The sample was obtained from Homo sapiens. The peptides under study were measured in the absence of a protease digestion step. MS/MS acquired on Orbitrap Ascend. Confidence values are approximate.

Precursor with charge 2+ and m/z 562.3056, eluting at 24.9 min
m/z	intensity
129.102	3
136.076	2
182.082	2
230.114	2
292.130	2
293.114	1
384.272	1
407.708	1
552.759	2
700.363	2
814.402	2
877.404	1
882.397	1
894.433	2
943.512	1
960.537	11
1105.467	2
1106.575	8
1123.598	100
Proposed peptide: RKFQPERY
Estimated confidence: 60%
Neutral mass: 1122.597 Da
Peak labels: y1+ at 182.082, p+ at 1123.598, immonium Y at 136.076